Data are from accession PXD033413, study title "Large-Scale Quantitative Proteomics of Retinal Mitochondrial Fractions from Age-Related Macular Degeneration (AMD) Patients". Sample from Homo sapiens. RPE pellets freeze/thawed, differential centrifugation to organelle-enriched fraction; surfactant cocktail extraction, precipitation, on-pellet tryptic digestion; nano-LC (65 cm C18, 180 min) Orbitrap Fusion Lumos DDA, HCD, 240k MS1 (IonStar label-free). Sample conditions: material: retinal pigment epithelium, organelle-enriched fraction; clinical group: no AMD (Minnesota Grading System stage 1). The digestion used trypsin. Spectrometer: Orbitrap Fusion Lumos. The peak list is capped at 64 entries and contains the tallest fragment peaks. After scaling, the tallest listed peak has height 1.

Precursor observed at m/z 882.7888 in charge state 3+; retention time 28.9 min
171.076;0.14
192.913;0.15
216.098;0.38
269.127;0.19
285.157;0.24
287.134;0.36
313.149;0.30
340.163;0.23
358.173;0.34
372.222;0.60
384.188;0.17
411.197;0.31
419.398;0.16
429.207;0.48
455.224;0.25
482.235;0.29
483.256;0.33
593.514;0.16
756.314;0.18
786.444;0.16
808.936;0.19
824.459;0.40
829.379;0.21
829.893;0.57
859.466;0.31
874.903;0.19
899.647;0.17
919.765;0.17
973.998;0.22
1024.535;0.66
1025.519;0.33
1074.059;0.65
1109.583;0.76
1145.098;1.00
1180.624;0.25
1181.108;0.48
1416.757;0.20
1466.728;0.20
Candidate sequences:
* SGAAAAAVTTETAQHAQGAKPQVQPQK - 0.90
Share of listed intensity explained: 64%
Species: Homo sapiens
Observed mass: 2645.345 Da
Order not shown by the fragments: S1-A3, A7-V8, T10-Q14, H15-K20, P21-V23, P25-K27
Fragment annotation: 372.222 y3, 824.459 y7, 1416.757 y13, 973.998 y18^2, 1024.535 y19^2, 1109.583 y21^2, 1145.098 y22^2, 1180.624 y23^2, 216.098 b3, 287.134 b4, 358.173 b5, 429.207 b6, 1074.059 b23^2, 483.256 y4-NH3, 269.127 b4-H2O, 340.163 b5-H2O, 411.197 b6-H2O, 482.235 b7-H2O, 285.157 internal AAAA